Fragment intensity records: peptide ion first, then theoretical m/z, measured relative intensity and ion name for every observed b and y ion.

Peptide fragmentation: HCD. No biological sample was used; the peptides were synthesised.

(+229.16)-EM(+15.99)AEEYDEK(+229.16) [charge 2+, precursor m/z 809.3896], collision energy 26
1259.566 13 y8
1242.503 17 b8
1113.461 76 b7
1112.531 15 y7
1041.494 8 y6
998.434 6 b6
912.451 18 y5
835.370 12 b5
783.409 23 y4
706.328 16 b4
620.345 7 y3
577.285 7 b3
506.248 10 b2
505.318 100 y2
376.276 25 y1
359.213 25 b1

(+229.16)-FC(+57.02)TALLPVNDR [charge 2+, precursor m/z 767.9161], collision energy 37
1360.713 13 b10
1245.686 1 b9
1158.594 34 y10
1131.643 4 b8
1032.575 1 b7
998.563 20 y9
935.522 71 b6
897.515 19 y8
826.478 15 y7
822.438 100 b5
713.394 17 y6
709.354 67 b4
638.317 23 b3
600.310 45 y5
537.269 21 b2
503.257 2 y4
404.189 6 y3
377.239 33 b1
290.146 7 y2
175.119 88 y1

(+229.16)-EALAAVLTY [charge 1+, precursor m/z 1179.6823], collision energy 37
897.561 4 b7
784.477 24 b6
685.408 87 b5
614.371 100 b4
543.334 74 b3
430.250 70 b2
359.213 39 b1
283.129 2 y2

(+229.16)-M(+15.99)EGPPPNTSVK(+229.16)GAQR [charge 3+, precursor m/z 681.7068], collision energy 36
1669.898 1 b12
1666.907 7 y14
1537.865 3 y13
1480.843 4 y12
1383.791 39 y11
1286.738 40 y10
1189.685 10 y9
1075.642 13 y8
974.594 19 y7
968.471 3 b7
935.001 13 b14^2
887.562 10 y6
870.971 6 b13^2
835.453 3 b12^2
833.957 52 y14^2
806.942 7 b11^2
788.494 15 y5
769.436 100 y13^2
740.925 69 y12^2
692.399 57 y11^2
643.873 21 y10^2
595.346 4 y9^2
563.270 63 b3
538.325 18 y8^2
506.248 22 b2
487.801 21 y7^2
444.285 9 y6^2
431.236 24 y4
394.751 6 y5^2
377.206 19 b1
303.178 6 y2
175.119 57 y1

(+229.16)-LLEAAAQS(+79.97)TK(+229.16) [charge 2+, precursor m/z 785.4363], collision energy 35
985.492 2 y7
926.551 16 b7
798.492 38 b6
727.455 99 b5
656.418 63 b4
644.322 2 y3
585.381 84 b3
477.323 44 y2
456.338 51 b2
376.276 39 y1
343.254 100 b1

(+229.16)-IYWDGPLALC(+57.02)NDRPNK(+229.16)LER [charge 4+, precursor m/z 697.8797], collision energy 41
1145.619 4 b8
1142.097 4 y17^2
1074.582 6 b7
1049.057 10 y16^2
991.544 26 y15^2
985.599 12 y6
963.033 9 y14^2
961.498 7 b6
914.507 28 y13^2
864.445 100 b5
857.965 35 y12^2
822.446 21 y11^2
807.424 52 b4
765.904 16 y10^2
692.397 21 b3
685.889 8 y9^2
661.365 9 y15^3
642.358 8 y14^3
628.867 3 y8^2
571.354 34 y7^2
548.633 4 y11^3
506.318 66 b2
493.303 19 y6^2
417.246 3 y3
381.238 16 y7^3
343.254 68 b1
304.162 7 y2
175.119 80 y1

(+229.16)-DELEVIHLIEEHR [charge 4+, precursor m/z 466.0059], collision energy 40
1046.574 2 y8
933.490 12 y7
928.519 6 b6
815.435 9 b5
796.431 43 y6
716.366 26 b4
683.347 41 y5
587.324 27 b3
570.263 17 y4
533.293 2 b7^2
474.240 100 b2
467.249 14 y7^2
441.220 12 y3
345.197 58 b1
312.178 35 y2
311.835 2 y7^3
175.119 34 y1
156.593 3 y2^2

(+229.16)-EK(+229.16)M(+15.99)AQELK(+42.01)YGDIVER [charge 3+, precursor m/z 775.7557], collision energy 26
1263.658 6 y10
1134.615 15 y9
1021.531 24 y8
905.477 16 b11^2
851.426 50 y7
819.452 9 b9^2
737.921 47 b8^2
688.362 48 y6
652.868 26 b7^2
631.341 7 y5
596.326 45 b6^2
531.805 21 b5^2
516.314 100 y4
511.269 7 y8^2
467.775 9 b4^2
432.257 8 b3^2
403.230 10 y3
358.739 12 b2^2
304.162 10 y2
175.119 78 y1

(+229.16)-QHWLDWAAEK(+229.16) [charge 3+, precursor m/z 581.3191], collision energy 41
1061.583 2 y7
948.499 6 y6
909.478 16 b5
833.472 8 y5
794.451 7 b4
681.367 13 b3
647.393 28 y4
583.801 1 b7^2
576.355 46 y3
505.318 26 y2
495.288 100 b2
455.243 35 b5^2
397.729 7 b4^2
376.276 48 y1
358.229 40 b1
341.187 29 b3^2
248.147 8 b2^2

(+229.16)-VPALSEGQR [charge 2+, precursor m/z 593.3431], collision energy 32
1011.567 4 b8
883.509 3 b7
857.448 100 y8
826.487 8 b6
760.395 3 y7
697.445 5 b5
689.358 3 y6
610.413 7 b4
576.274 3 y5
497.328 4 b3
429.227 2 y8^2
360.199 12 y3
329.239 46 b1
175.119 10 y1

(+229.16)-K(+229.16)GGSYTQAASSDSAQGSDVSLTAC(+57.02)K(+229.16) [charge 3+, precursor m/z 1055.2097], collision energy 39
1698.870 2 b13
1611.838 6 b12
1409.779 5 b10
1394.715 6 y11
1322.747 12 b9
1266.656 23 y10
1251.710 16 b8
1209.635 7 y9
1180.673 27 b7
1122.603 11 y8
1052.614 22 b6
1007.576 18 y7
951.566 15 b5
949.486 3 b15^2
908.507 45 y6
885.457 3 b14^2
849.939 10 b13^2
821.475 24 y5
806.423 30 b12^2
788.503 11 b4
748.909 3 b11^2
708.391 59 y4
705.393 17 b10^2
701.471 3 b3
661.877 37 b9^2
644.450 7 b2
626.359 72 b8^2
607.344 45 y3
590.840 100 b7^2
587.428 23 b1
536.306 51 y2
526.811 30 b6^2
476.287 17 b5^2
394.755 8 b4^2
376.276 33 y1